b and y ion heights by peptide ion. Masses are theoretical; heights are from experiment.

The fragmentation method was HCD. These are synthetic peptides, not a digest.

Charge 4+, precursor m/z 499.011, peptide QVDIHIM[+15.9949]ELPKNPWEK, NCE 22
449.74  130 <y7^2>
467.58  43 <y11^3>
513.27  261 <y12^3>
550.96  391 <y13^3>
559.29  87 <y4>
589.30  1000 <y14^3>
622.33  87 <y15^3>
700.87  87 <y11^2>

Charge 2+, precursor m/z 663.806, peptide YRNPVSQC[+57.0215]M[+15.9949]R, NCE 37
175.12  688 <y1>
320.17  1000 <b2>
434.21  750 <b3>
503.23  125 <b8^2>
630.34  521 <b5>
697.28  208 <y5>
717.37  333 <b6>
845.43  417 <b7>
893.40  292 <y7>
1005.46  271 <b8>
1007.44  125 <y8>

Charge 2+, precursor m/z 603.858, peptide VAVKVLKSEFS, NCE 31
106.05  70 <y1>
171.11  1000 <b2>
253.12  480 <y2>
270.18  200 <b3>
398.28  210 <b4>
413.28  110 <b8^2>
469.19  70 <y4>
469.27  370 <y8^2>
477.80  190 <b9^2>
497.34  360 <b5>
518.81  400 <y9^2>
551.34  210 <b10^2>
554.32  330 <y10^2>
597.29  340 <y5>
610.43  310 <b6>
710.37  520 <y6>
738.52  70 <b7>
809.44  680 <y7>
937.54  540 <y8>
954.60  120 <b9>
1036.60  160 <y9>
1107.64  80 <y10>

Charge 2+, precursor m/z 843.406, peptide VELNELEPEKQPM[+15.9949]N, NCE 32
229.12  170 <b2>
280.10  130 <y2>
342.20  40 <b3>
377.15  1000 <y3>
456.25  20 <b4>
505.21  70 <y4>
585.29  70 <b5>
633.30  120 <y5>
698.37  20 <b6>
827.41  20 <b7>
859.40  750 <y7>
1101.52  30 <y9>
1309.66  70 <b11>